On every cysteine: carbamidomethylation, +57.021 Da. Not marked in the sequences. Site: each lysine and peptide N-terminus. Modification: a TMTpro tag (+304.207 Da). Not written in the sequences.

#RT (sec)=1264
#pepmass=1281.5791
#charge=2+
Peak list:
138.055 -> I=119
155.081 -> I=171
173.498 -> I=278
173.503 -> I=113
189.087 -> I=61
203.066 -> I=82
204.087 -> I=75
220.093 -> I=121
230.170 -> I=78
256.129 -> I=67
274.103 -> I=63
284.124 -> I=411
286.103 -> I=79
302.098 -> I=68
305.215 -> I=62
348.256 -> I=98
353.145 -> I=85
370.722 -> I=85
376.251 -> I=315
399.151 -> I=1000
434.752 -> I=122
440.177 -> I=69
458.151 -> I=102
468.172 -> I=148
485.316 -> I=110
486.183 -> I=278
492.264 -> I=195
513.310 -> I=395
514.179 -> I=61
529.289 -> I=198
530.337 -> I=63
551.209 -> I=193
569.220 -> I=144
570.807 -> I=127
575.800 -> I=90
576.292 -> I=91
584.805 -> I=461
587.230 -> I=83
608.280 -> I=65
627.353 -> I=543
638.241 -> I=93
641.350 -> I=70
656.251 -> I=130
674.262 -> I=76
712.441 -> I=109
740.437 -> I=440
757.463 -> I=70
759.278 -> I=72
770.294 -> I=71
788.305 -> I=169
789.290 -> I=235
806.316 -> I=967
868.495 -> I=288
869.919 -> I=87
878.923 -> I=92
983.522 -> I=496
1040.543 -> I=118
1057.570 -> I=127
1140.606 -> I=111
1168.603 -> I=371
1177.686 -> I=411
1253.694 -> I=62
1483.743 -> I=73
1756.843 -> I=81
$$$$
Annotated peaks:
220.093	y2 +SN
806.316	y8
376.251	b1 +A
513.310	b2 +H
627.353	b3 +N
740.437	b4 +L
868.495	b5 +Q
983.522	b6 +D
1040.543	b7 +G
1168.603	b8 +Q
1483.743	b11 +ISD
1756.843	b14 +TGD
878.923	b14^2
203.066	y2-17
788.305	y8-18
789.290	y8-17
869.919	b14-18^2
348.256	a1
485.316	a2
712.441	a4
1140.606	a8
155.081	int. PG
189.087	int. ST
274.103	int. DTG
284.124	int. PGE
302.098	int. GED
399.151	int. DPGE
486.183	int. PGEDS
587.230	int. PGEDST
305.215	intact tag
Rank 1: AHNLQDGQISDTGDPGEDSTSN (confidence 0.99)
Modified residues: only the fixed ones; Mass error: -0.1 ppm; Matched intensity: 64%; Cleavages seen: 11 of 21; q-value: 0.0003; From protein: Kinesin-like protein KIF21A (Kif21a, D3ZCG2)

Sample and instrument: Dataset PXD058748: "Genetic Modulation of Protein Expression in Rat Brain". The biological material was derived from Rattus norvegicus. Conditions of this sample: material: whole brain. Digestion was done with trypsin. MS instrument: Orbitrap Fusion | fragmentation: HCD.